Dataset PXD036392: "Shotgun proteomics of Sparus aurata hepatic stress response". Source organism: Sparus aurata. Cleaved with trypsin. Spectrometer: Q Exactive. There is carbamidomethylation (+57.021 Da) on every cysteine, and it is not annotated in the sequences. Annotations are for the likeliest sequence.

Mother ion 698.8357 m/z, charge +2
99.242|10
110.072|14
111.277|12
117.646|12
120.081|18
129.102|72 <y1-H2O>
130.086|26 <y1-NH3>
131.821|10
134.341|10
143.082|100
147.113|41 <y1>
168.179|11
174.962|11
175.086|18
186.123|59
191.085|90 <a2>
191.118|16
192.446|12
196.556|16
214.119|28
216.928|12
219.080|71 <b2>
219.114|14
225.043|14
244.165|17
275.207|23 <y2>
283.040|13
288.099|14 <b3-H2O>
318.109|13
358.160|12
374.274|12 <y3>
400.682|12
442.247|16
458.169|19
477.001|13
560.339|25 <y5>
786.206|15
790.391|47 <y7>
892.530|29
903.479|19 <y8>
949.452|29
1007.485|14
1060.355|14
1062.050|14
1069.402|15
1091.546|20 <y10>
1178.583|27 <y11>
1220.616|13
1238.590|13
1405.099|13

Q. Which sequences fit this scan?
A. SMSSTLDDGEVKK
Reliability: 99%

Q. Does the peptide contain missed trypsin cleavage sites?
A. missed=1; after K12.

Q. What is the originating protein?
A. VAMP (vesicle-associated membrane protein)-associated protein B and C (VAPB, A0A671TZL0), residues 163 to 175.

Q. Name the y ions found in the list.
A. y1, y2, y3, y5, y7, y8, y10 and y11.

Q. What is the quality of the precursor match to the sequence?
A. The m/z should be 698.8349 in theory, so the error is +1.2 ppm.